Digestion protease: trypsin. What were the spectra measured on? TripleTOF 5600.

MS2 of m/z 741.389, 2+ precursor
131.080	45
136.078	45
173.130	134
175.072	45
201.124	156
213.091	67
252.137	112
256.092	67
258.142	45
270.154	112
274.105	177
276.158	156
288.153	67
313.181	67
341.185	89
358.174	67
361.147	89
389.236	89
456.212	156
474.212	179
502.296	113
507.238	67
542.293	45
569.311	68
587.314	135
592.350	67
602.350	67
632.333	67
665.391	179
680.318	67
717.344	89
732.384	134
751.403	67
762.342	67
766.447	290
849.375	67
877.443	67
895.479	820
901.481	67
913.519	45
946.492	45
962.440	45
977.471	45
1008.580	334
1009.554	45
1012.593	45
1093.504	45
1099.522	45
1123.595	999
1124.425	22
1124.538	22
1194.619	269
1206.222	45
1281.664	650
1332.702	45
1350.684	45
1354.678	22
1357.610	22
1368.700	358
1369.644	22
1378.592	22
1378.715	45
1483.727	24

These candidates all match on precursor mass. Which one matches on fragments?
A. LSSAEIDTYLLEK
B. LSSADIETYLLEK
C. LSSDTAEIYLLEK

B, i.e. LSSADIETYLLEK. Matched b and y ion counts: 10 for A, 14 for B and 8 for C.

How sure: almost certain, 99%
Ion assignments:
136.078  imm(Y)
173.130  a2
175.072  internal SS
201.124  b2
256.092  internal SAD-18
258.142  y2-18
274.105  internal SAD
276.158  y2
288.153  b3
341.185  b4-18
389.236  y3
456.212  b5-18
474.212  b5
587.314  b6
632.333  y11-18(2+)
665.391  y5
732.384  prec-18(2+)
766.447  y6
895.479  y7
962.440  b9-18
1008.580  y8
1123.595  y9
1194.619  y10
1281.664  y11
1350.684  y12-18
1368.700  y12